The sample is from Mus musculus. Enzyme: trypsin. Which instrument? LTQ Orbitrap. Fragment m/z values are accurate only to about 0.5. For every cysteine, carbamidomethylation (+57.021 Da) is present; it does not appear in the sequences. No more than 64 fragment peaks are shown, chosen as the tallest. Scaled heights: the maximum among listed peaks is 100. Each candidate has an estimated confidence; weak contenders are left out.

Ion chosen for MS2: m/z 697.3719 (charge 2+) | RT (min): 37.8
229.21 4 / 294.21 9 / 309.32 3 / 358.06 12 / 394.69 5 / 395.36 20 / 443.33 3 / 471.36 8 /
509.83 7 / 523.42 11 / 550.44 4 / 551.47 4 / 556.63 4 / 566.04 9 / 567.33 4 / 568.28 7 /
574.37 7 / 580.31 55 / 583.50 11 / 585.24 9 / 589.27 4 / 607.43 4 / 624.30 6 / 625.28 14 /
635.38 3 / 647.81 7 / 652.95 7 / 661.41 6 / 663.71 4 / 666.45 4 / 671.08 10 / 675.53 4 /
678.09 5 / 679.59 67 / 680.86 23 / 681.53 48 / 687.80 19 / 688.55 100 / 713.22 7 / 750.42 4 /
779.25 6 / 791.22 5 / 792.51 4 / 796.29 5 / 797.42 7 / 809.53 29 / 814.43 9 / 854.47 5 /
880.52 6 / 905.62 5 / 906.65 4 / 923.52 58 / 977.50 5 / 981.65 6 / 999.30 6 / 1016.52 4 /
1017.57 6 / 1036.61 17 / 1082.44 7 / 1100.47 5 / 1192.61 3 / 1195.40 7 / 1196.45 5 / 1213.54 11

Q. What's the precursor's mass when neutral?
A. The expression (m/z − 1.00728) × 2 evaluates to 1392.729 Da.

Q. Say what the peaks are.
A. 229.21 is b2, 294.21 is y2, 358.06 is b3, 395.36 is y3, 443.33 is a4, 471.36 is b4, 523.42 is y4, 567.33 is b5-H2O, 568.28 is b5-NH3, 580.31 is y5, 583.50 is y10^2, 585.24 is b5, 681.53 is y6, 688.55 is precursor-H2O^2, 713.22 is b6, 792.51 is y7-NH3, 796.29 is b7-H2O, 797.42 is b7-NH3, 809.53 is y7, 814.43 is b7, 854.47 is b8-NH3, 905.62 is y8-H2O, 923.52 is y8, 999.30 is b9, 1036.61 is y9, 1082.44 is b10-H2O, 1100.47 is b10, 1213.54 is b11

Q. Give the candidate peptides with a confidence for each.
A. LDELNQTGQTLR[Label:13C(6)] (confidence 0.99)

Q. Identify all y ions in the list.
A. y2, y3, y4, y5, y6, y7, y8, y9 and y10.

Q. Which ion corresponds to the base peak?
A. m/z: 688.55 | Ion: precursor-H2O^2 | Description: the whole peptide after loss of water

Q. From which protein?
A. Utrophin (Utrn, E9Q6R7), residues 745 to 756.

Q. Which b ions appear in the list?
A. b2, b3, b4, b5, b6, b7, b9, b10 and b11.